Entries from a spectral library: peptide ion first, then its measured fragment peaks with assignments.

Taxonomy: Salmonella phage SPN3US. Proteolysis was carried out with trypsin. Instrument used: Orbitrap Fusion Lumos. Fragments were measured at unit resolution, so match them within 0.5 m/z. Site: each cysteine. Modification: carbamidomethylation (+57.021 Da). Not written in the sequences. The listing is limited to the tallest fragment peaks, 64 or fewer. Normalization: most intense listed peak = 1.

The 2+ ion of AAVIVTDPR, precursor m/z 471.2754
110.12 : 0.199
115.19 : 0.048 a(2)
120.08 : 0.114
129.11 : 0.176
130.22 : 0.068
143.11 : 0.115 b(2)
147.16 : 0.085
157.08 : 0.072
169.18 : 0.055
173.20 : 0.044
175.11 : 0.089 y(1)
183.17 : 0.042
185.25 : 0.185
186.20 : 0.056
195.19 : 0.040
197.24 : 0.114
201.14 : 0.063
211.20 : 0.063
212.17 : 0.047
213.18 : 0.136
218.25 : 0.056
229.23 : 0.124
242.21 : 0.293 b(3)
244.20 : 0.048
249.11 : 0.042
255.11 : 0.047
257.17 : 0.043
268.11 : 0.040
272.19 : 1.000 y(2)
283.29 : 0.046
285.15 : 0.054
297.33 : 0.052
306.23 : 0.041
311.30 : 0.040
324.21 : 0.048
325.23 : 0.045
327.23 : 0.076 a(4)
347.54 : 0.045
348.30 : 0.060
355.32 : 0.092 b(4)
358.22 : 0.062
370.23 : 0.042 y(3)-NH3
372.20 : 0.104
385.25 : 0.052
386.19 : 0.042
394.28 : 0.048
404.24 : 0.050
407.37 : 0.043
414.09 : 0.049
425.19 : 0.057
429.45 : 0.041
434.71 : 0.039
435.82 : 0.045 y(8)++
443.36 : 0.088
453.16 : 0.157
454.18 : 0.073
462.35 : 0.098 precursor-H2O++
488.23 : 0.069 y(4)
518.34 : 0.066
557.38 : 0.041
587.34 : 0.218 y(5)
700.46 : 0.213 y(6)
729.49 : 0.039
806.42 : 0.048
Reliability: high, 99%

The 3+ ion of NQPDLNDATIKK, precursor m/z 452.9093
110.10 : 0.446
115.08 : 0.244
129.14 : 0.973 y(1)-H2O
130.16 : 0.445
132.13 : 0.905
136.09 : 0.191
147.19 : 0.413 y(1)
167.12 : 0.260
173.18 : 0.499
174.13 : 0.261
175.14 : 0.378
181.11 : 0.184
184.11 : 0.235
185.17 : 0.386
187.12 : 0.239
193.21 : 0.227
201.22 : 0.280
209.13 : 0.375
213.19 : 0.611
215.24 : 0.244 a(2)
226.15 : 0.483 y(6)+++ or b(2)-NH3
232.17 : 0.215
243.15 : 0.509 b(2)
256.87 : 0.326
267.10 : 0.270
275.20 : 0.376 y(2)
280.59 : 0.185
283.17 : 0.238
306.17 : 0.215
311.21 : 0.241
324.29 : 0.254
326.23 : 0.213
338.25 : 0.203 y(6)++
340.22 : 0.221 b(3)
380.12 : 0.199
388.36 : 0.254 y(3)
389.20 : 0.359
396.48 : 0.266
398.15 : 0.186
402.28 : 1.000
409.25 : 0.185
421.11 : 0.211
425.15 : 0.269
435.31 : 0.425
436.20 : 0.208
444.42 : 0.411
489.31 : 0.322 y(4)
497.27 : 0.409
509.47 : 0.229 y(9)++
513.29 : 0.304
530.29 : 0.535
549.46 : 0.205
555.24 : 0.212
558.06 : 0.807 y(10)++
560.43 : 0.199 y(5)
626.28 : 0.281
631.30 : 0.207
675.41 : 0.187 y(6)
705.36 : 0.340
709.34 : 0.224
777.38 : 0.220
789.42 : 0.196 y(7)
790.40 : 0.183
1018.55 : 0.194
Reliability: high, 99%

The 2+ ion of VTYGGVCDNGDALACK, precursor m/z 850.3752
128.09 : 0.160
129.12 : 0.307 y(1)-H2O
130.13 : 0.198
136.02 : 1.000 Y immonium
147.15 : 0.276 y(1)
173.15 : 0.309 a(2)
175.08 : 0.384
183.16 : 0.184 b(2)-H2O
185.16 : 0.148
186.14 : 0.132
193.16 : 0.117
201.25 : 0.308 b(2)
221.15 : 0.262
232.13 : 0.137
237.14 : 0.311
244.02 : 0.256
247.15 : 0.140
258.22 : 0.201
265.13 : 0.140
276.21 : 0.146
278.15 : 0.405
297.28 : 0.130
306.18 : 0.149
307.14 : 0.635 y(2)
320.32 : 0.146
322.18 : 0.124
346.30 : 0.176 b(3)-H2O
349.22 : 0.326
361.23 : 0.318
376.25 : 0.273
378.23 : 0.714 y(3)
379.21 : 0.144 y(3) isotope
390.23 : 0.121
391.16 : 0.119
450.09 : 0.189
460.23 : 0.290 b(5)-H2O
473.20 : 0.190 y(4)-H2O or y(9)-H2O++
474.33 : 0.117
475.35 : 0.125
478.23 : 0.146 b(5)
490.25 : 0.785
491.38 : 0.379
500.31 : 0.146
504.22 : 0.121
549.29 : 0.212 a(6)
553.21 : 0.118
562.32 : 0.661 y(5)
575.38 : 0.154
586.34 : 0.150
604.59 : 0.131
684.62 : 0.123
734.45 : 0.297 y(7)
786.44 : 0.214
809.62 : 0.118
815.35 : 0.178
818.42 : 0.433
832.48 : 0.389
833.51 : 0.399
841.44 : 0.215 precursor-H2O++
963.36 : 0.359 y(9)
1106.44 : 0.127 y(10)-NH3
1123.32 : 0.594 y(10)
1124.47 : 0.131 y(10) isotope
1336.60 : 0.138 y(13)
Reliability: high, 99%